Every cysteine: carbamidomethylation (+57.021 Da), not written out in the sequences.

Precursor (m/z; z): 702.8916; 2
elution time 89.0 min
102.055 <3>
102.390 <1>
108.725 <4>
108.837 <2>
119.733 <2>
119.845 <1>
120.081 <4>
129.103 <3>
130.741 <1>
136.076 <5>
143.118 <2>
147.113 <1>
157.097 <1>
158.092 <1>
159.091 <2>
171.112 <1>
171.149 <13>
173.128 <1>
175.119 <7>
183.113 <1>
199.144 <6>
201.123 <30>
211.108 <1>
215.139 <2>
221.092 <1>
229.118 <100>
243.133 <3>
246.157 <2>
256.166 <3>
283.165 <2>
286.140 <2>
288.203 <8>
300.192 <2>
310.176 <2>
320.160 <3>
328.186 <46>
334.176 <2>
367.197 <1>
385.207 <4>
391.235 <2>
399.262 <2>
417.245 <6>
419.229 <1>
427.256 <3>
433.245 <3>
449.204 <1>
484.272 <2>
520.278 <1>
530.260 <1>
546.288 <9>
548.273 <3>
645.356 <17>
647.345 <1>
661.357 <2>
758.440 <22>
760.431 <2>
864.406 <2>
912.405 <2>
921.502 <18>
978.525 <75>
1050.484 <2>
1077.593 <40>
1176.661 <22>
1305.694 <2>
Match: VEVVGYLVEELR
Reliability: 99%
PTMs: none; Molecular formula: C64H105N15O20; Calculated mass: 1403.7660 Da; Precursor mass error: +1.9 ppm; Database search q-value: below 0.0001; Protein match: magnesium chelatase (AXG93_2210s1010, A0A176VWT1); Organism: Marchantia polymorpha; Order taken from the database: none
Labelled peaks: 175.119 = y1, 288.203 = y2, 417.245 = y3, 546.288 = y4, 645.356 = y5, 758.440 = y6, 921.502 = y7, 978.525 = y8, 1077.593 = y9, 1176.661 = y10, 1305.694 = y11, 229.118 = b2, 328.186 = b3, 427.256 = b4, 484.272 = b5, 647.345 = b6, 158.092 = y1-NH3, 211.108 = b2-H2O, 310.176 = b3-H2O, 201.123 = a2, 300.192 = a3, 399.262 = a4, 129.103 = internal VG-CO, 157.097 = internal VG, 171.149 = internal VV-CO, 199.144 = internal VV, 215.139 = internal EL-CO, 221.092 = internal GY, 243.133 = internal EL, 256.166 = internal VVG, 320.160 = internal VGY, 334.176 = internal GYL, 385.207 = internal EVVG, 419.229 = internal VVGY, 433.245 = internal VGYL, 102.055 = imm E, 136.076 = imm Y

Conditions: The sample material stems from Marchantia polymorpha. Sample details: run type: fraction series; material: thallus with rhizoids; pooled conditions: Tak-1, Tak-2, Mpfer-1, Mpmri-1; extract: strong cation exchange fractionation; fraction: SCX fraction 8. The digestion used trypsin. Spectra were recorded on Q Exactive Plus using HCD fragmentation.